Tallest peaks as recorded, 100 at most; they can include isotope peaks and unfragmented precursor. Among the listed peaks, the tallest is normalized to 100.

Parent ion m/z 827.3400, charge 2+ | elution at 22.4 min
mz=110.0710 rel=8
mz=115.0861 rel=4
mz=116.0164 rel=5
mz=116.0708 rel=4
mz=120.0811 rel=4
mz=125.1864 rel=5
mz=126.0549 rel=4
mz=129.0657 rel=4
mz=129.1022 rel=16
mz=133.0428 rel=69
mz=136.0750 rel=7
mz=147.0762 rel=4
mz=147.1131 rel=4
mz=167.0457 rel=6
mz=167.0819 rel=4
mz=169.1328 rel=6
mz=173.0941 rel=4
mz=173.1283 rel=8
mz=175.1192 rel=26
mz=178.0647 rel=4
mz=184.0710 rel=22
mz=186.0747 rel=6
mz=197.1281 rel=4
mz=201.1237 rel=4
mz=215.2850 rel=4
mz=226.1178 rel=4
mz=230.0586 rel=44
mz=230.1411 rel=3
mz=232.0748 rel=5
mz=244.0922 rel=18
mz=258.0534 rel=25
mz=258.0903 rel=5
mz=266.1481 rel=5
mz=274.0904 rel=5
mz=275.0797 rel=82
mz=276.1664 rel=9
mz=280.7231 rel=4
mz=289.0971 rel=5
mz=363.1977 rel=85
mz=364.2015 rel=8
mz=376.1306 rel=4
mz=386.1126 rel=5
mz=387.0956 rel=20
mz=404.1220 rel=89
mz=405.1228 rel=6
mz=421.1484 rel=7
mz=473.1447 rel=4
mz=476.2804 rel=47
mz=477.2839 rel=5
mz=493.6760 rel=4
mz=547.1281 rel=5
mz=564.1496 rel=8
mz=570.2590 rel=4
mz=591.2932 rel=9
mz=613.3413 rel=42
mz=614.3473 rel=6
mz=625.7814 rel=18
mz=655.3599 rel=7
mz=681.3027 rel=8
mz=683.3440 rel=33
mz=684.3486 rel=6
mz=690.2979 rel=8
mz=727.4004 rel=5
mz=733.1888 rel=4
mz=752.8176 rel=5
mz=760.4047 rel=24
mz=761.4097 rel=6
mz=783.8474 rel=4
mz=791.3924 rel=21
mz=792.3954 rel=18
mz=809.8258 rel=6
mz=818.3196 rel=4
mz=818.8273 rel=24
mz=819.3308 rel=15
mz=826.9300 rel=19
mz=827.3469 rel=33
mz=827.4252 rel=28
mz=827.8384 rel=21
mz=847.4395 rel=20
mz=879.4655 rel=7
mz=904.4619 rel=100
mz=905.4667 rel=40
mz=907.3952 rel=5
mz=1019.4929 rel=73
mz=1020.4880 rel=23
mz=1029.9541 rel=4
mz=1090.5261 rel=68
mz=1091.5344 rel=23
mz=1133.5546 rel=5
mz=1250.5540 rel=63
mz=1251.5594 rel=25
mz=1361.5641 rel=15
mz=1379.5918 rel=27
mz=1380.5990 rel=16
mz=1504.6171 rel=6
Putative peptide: C[+57.0215]NEC[+57.0215]ADGSFHLSTR (confidence 99%)
Mods: carbamidomethylation on C1 and carbamidomethylation on C4; Formula: C65H100N22O25S2; Calculated monoisotopic mass: 1652.6671 Da; Share of listed intensity explained: 72%; Bonds covered: 12 of 13; Protein: Basement membrane-specific heparan sulfate proteoglycan core protein (HSPG2, P98160); Location: 903-916; Protein's organism: Homo sapiens
Labelled peaks: 175.1192 y1; 276.1664 y2; 363.1977 y3; 476.2804 y4; 613.3413 y5; 760.4047 y6; 847.4395 y7; 904.4619 y8; 1019.4929 y9; 1090.5261 y10; 1250.5540 y11; 625.7814 y11^2; 1379.5918 y12; 690.2979 y12^2; 275.0797 b2; 404.1220 b3; 564.1496 b4; 681.3027 y12-H2O^2; 258.0534 b2-NH3; 386.1126 b3-H2O; 387.0956 b3-NH3; 547.1281 b4-NH3; 733.1888 b6-NH3; 133.0428 a1; 376.1306 a3; 818.8273 precursor-NH3^2; 173.1283 LS-CO internal; 201.1237 LS internal; 232.0748 C[+57.0215]A internal; 244.0922 NE internal; 110.0710 H immonium; 120.0811 F immonium; 364.2015 y3 M+1; 405.1228 b3 M+1; 477.2839 y4 M+1; 614.3473 y5 M+1; 761.4097 y6 M+1; 819.3308 precursor-NH3^2 M+1; 905.4667 y8 M+1; 1020.4880 y9 M+1; 1091.5344 y10 M+1; 1251.5594 y11 M+1; 1380.5990 y12 M+1

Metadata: The sample was taken from Homo sapiens. Sample details: material: urine; clinical group: healthy; extract: protein fraction (ultrafiltration retentate, digested); fraction: fraction 6; method: LC-MS/MS, Q Exactive. Ion dissociation was performed by HCD.